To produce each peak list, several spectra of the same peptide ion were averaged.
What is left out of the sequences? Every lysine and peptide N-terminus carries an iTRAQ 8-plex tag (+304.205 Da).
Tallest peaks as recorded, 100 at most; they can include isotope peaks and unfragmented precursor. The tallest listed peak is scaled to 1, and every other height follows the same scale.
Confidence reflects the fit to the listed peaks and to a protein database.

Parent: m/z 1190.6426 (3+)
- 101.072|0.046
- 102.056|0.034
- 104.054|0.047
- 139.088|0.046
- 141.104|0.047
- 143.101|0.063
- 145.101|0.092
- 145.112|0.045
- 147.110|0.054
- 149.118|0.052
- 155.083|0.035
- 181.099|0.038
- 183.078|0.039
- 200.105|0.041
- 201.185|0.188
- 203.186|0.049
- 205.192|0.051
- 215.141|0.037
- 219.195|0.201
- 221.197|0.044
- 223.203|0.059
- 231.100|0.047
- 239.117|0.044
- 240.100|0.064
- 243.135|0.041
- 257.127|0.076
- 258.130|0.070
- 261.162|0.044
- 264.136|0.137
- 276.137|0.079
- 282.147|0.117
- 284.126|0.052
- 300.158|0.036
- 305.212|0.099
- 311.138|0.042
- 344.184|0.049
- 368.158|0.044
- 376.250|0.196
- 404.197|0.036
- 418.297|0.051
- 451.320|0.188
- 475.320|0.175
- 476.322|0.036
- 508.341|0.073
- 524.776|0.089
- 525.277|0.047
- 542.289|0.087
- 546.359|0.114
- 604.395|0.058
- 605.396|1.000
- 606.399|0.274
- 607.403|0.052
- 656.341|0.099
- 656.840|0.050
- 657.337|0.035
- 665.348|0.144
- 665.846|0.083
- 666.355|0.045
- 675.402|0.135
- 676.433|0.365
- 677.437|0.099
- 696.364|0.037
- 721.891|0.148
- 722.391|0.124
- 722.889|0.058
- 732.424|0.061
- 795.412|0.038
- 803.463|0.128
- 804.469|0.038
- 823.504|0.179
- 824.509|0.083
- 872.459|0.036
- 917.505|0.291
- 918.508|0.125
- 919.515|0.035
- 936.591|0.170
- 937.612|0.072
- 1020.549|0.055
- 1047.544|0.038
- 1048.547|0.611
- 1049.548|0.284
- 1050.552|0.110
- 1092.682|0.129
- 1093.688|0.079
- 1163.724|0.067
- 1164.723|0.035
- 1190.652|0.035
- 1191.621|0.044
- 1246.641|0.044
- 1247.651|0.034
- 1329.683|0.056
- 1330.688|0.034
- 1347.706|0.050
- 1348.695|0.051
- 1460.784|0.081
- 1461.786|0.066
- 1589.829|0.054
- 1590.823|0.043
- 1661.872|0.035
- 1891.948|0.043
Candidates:
* AVAEGANMPTTIEATELFQQAGVLFAPGK | 0.99
Theoretical neutral mass: 3568.9061 Da | Bond coverage: 20 of 28
Peaks accounted for:
451.320 → y1
508.341 → y2
605.396 → y3
676.433 → y4
823.504 → y5
936.591 → y6
1092.682 → y8
1163.724 → y9
376.250 → b1
475.320 → b2
546.359 → b3
675.402 → b4
732.424 → b5
803.463 → b6
917.505 → b7
1048.547 → b8
1246.641 → b10
1347.706 → b11
1460.784 → b12
1589.829 → b13
1329.683 → b11-18
1020.549 → a8
1190.652 → precursor^3+
155.083 → int. PG
200.105 → int. QA
215.141 → int. TI
231.100 → int. TE
243.135 → int. IE
257.127 → int. QQ
261.162 → int. LF
276.137 → int. FQ
282.147 → int. VAE-18
300.158 → int. VAE
344.184 → int. TIE
404.197 → int. FQQ
542.289 → int. PTTIE
101.072 → imm(Q)
102.056 → imm(E)
104.054 → imm(M)
305.212 → cleaved tag
476.322 → b2 iso1
606.399 → y3 iso1
607.403 → y3 iso2
677.437 → y4 iso1
804.469 → b6 iso1
824.509 → y5 iso1
918.508 → b7 iso1
919.515 → b7 iso2
1049.548 → b8 iso1
1050.552 → b8 iso2
1093.688 → y8 iso1
1164.723 → y9 iso1
1247.651 → b10 iso1
1330.688 → b11-18 iso1
1348.695 → b11 iso1
1461.786 → b12 iso1
1590.823 → b13 iso1

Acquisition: The sample under study is from Escherichia coli. Fragmentation used: HCD.